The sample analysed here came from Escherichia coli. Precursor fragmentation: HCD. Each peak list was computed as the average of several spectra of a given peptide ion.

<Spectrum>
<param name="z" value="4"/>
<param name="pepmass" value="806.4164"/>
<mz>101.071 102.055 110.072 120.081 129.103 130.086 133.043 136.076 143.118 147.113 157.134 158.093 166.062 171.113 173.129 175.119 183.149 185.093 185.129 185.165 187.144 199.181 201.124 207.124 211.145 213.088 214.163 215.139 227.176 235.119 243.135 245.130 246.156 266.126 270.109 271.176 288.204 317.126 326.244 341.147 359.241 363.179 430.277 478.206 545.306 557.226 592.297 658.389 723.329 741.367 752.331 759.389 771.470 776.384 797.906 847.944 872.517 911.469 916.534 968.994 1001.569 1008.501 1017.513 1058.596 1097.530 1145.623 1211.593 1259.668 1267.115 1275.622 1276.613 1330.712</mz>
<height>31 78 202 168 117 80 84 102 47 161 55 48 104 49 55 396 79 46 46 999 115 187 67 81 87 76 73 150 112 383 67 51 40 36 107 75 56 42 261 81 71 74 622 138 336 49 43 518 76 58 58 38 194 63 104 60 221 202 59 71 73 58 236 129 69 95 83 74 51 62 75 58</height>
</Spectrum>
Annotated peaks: imm Q 101.071; imm E 102.055; imm H 110.072; imm C(cam) 133.043; int. AV-CO 143.118; int. AL-CO 157.134; y1-NH3 158.093; int. AV 171.113; y1 175.119; int. LP-CO 183.149; int. PD-CO 185.093; int. AL 185.129; a2 185.165; int. TI-CO 187.144; int. IL-CO 199.181; y4-NH3 2+ 207.124; int. LP 211.145; int. PD 213.088; int. TI 215.139; int. IL 227.176; int. PH 235.119; int. HQ 266.126; int. PDG 270.109; y2-NH3 271.176; y2 288.204; b3 326.244; int. PDGA 341.147; y3 359.241; int. PHQ 363.179; y4 430.277; int. PHQD 478.206; y5 545.306; y6 658.389; y14 2+ 741.367; y7 771.470; y15 2+ 797.906; y8 872.517; y18 2+ 911.469; b8 916.534; y19 2+ 968.994; y9 1001.569; y20-H2O 2+ 1008.501; y20 2+ 1017.513; y10 1058.596; y21 2+ 1097.530; y11 1145.623; y23 2+ 1211.593; y12 1259.668; y24-NH3 2+ 1267.115; y24 2+ 1275.622; y13 1330.712
Candidate: IVILPHQDLC(cam)PDGAVLEANSGETILDAALR plus a sodium ion in place of a proton (+21.982 Da), site not determined - 99%
Source protein: 2Fe-2S ferredoxin (fdx, P0A9R4)